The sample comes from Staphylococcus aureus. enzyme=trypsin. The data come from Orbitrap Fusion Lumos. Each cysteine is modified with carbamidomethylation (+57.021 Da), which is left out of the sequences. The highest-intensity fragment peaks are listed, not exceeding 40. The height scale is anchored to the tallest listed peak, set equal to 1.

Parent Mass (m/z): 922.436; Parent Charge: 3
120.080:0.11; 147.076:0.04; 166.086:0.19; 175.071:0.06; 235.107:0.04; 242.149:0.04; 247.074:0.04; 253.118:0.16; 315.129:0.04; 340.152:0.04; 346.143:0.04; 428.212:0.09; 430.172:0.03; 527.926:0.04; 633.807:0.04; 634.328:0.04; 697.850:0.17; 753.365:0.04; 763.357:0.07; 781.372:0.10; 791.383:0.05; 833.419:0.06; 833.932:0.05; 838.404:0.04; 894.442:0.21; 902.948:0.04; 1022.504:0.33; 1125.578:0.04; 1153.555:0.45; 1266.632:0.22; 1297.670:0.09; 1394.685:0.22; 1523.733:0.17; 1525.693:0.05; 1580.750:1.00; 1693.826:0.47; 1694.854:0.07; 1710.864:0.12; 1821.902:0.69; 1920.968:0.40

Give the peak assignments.
120.080 immonium F
147.076 internal SS-CO
166.086 y1
175.071 internal SS
235.107 y2-H2O
242.149 internal IQ
247.074 internal MD
253.118 y2
315.129 internal QEG
340.152 y3
346.143 internal VMD
428.212 internal LQEG
430.172 b3
633.807 b10²⁺
697.850 b11²⁺
753.365 b12-H2O²⁺
763.357 b6-H2O
781.372 b6
838.404 b14-H2O²⁺
894.442 b7
902.948 b15-NH3²⁺
1022.504 b8
1153.555 b9
1266.632 b10
1394.685 b11
1523.733 b12
1580.750 b13
1693.826 b14
1821.902 b15
1920.968 b16

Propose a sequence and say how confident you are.
YEHLTHIQMLQEGLQVMDSTASSF, near certain, 99%